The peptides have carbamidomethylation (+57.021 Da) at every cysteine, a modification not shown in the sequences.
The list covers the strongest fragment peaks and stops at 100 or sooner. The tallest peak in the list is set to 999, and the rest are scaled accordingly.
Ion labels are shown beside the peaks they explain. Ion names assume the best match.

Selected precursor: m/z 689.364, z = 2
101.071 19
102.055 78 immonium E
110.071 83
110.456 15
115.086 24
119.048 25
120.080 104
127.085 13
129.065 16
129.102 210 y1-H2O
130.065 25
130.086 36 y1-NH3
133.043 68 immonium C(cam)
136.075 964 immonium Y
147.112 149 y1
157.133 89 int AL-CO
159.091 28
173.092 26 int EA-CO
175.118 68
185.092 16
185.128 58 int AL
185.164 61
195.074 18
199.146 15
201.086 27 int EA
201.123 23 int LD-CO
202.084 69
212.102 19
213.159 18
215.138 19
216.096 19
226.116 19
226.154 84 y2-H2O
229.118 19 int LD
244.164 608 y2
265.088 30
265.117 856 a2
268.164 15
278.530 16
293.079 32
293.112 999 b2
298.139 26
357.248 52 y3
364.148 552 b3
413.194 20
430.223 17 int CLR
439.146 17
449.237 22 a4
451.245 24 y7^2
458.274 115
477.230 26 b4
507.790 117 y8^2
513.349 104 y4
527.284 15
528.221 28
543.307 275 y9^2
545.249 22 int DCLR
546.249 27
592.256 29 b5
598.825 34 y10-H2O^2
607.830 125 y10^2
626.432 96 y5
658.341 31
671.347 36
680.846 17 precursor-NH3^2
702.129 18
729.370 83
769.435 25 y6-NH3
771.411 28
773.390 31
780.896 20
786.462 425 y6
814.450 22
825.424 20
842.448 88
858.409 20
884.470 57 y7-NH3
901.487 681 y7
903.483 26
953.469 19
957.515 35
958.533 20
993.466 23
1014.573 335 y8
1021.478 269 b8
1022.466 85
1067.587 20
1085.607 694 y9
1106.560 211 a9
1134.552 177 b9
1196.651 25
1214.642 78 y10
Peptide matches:
  YEALDCLRIPK (confidence 0.99)
Modifications: only the fixed ones
Calculated mass: 1376.7122 Da
Cleavages seen: 10 of 10
Taxon: Homo sapiens
Precursor neutral mass: 1376.713 Da
Order not shown by the fragments: none

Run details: organism=Homo sapiens. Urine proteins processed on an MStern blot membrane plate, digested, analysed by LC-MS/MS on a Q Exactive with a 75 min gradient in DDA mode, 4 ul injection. Sample conditions: material: urine; method: MStern blot, Q Exactive, 75 min gradient, DDA. Frag. method: HCD.